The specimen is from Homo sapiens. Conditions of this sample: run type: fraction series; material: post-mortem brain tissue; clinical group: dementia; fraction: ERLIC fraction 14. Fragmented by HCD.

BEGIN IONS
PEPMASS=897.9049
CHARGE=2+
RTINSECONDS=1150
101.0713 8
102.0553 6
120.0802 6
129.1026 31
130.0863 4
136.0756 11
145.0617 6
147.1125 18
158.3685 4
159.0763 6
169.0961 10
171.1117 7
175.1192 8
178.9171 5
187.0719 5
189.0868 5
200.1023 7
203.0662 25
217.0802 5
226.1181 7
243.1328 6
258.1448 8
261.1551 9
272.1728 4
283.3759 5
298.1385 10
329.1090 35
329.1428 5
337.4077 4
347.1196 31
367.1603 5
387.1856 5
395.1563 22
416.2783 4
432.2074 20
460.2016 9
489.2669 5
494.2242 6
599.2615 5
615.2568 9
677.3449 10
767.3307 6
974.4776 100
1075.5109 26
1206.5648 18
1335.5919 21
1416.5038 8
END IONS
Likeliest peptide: SDSGIEMTPAESTEVNK
Confidence: near certain
Molecular formula: C72H119N19O32S
Theoretical neutral mass: 1793.7989 Da
Intensity explained: 68%
Source protein: Reticulon-1 (RTN1, Q16799)
Taxon: Homo sapiens
Neutral mass: 1793.795 Da
Order not shown by the fragments: S1-D2, S3-G4, M7-T8, P9-E11, S12-T13, E14-V15
Ion assignments:
m/z 147.1125: y1
m/z 261.1551: y2
m/z 489.2669: y4
m/z 677.3449: y6
m/z 974.4776: y9
m/z 1206.5648: y11
m/z 203.0662: b2
m/z 347.1196: b4
m/z 460.2016: b5
m/z 129.1026: y1-H2O
m/z 130.0863: y1-NH3
m/z 329.1090: b4-H2O
m/z 432.2074: a5
m/z 145.0617: int. SG
m/z 169.0961: int. PA
m/z 171.1117: int. GI
m/z 189.0868: int. ST
m/z 217.0802: int. ES
m/z 243.1328: int. IE
m/z 258.1448: int. SGI
m/z 298.1385: int. PAE
m/z 387.1856: int. SGIE
m/z 615.2568: int. PAESTE
m/z 102.0553: imm(E)